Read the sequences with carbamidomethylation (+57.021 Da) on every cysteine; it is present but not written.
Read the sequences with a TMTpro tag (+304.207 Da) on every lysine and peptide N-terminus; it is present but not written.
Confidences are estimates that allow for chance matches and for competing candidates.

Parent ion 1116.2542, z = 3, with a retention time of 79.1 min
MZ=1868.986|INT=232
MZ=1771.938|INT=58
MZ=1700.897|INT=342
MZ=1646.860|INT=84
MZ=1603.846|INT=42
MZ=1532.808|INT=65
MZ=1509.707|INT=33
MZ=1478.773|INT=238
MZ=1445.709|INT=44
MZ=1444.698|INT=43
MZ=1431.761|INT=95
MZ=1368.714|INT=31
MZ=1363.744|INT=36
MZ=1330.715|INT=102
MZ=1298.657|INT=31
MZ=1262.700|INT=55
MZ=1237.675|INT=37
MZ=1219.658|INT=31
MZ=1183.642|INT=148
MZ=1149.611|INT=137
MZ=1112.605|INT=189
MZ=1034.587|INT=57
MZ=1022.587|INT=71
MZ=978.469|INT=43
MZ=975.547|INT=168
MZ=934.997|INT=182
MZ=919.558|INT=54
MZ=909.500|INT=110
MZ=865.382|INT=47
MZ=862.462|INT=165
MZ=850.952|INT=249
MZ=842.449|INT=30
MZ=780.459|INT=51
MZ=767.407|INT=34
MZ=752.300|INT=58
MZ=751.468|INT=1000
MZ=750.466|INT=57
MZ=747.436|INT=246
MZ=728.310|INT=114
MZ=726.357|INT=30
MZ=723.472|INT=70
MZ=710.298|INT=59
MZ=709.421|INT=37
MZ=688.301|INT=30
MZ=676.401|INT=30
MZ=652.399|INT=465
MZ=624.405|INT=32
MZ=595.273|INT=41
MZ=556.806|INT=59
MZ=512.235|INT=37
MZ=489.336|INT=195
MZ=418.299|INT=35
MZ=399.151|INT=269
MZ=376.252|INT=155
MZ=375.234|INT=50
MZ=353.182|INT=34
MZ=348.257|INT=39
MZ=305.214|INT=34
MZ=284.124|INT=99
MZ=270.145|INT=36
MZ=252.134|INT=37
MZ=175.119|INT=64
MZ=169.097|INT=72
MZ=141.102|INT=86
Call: AIYVPADDLTDPAPATTFAHLDATTVLSR, almost certain, 99%
Chemical formula: C144[13C]7H237N35[15N]2O48
Monoisotopic mass: 3345.7417 Da
Precursor mass error: -0.3 ppm
Share of listed intensity explained: 84%
Backbone bonds with an ion: 24 of 28
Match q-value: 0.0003
Taxon: Mus musculus
Ions assigned:
141.102,int. PA-CO
169.097,int. PA
175.119,y(1)
252.134,int. PAT-H2O
270.145,int. PAT
284.124,int. PAD
305.214,intact tag
348.257,a(1)
375.234,y(3)
376.252,b(1)
399.151,int. PADD
489.336,b(2)
512.235,int. PADDL
556.806,y(10)++
624.405,a(3)
652.399,b(3)
676.401,y(6)
723.472,a(4)
747.436,y(7)
751.468,b(4)
850.952,y(16)++
862.462,y(8)
919.558,b(6)
934.997,y(18)++
975.547,y(9)
1034.587,b(7)
1112.605,y(10)
1149.611,b(8)
1183.642,y(11)
1262.700,b(9)
1298.657,y(25)++
1330.715,y(12)
1363.744,b(10)
1431.761,y(13)
1478.773,b(11)
1532.808,y(14)
1603.846,y(15)
1646.860,b(13)
1700.897,y(16)
1771.938,y(17)
1868.986,y(18)

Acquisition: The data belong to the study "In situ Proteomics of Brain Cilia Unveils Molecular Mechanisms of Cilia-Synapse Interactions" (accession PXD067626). Source organism: Mus musculus. Sample conditions: extract: streptavidin-enriched biotinylated proteins; fraction: fraction 6. Proteolysis was carried out with trypsin. The data were collected using HCD fragmentation.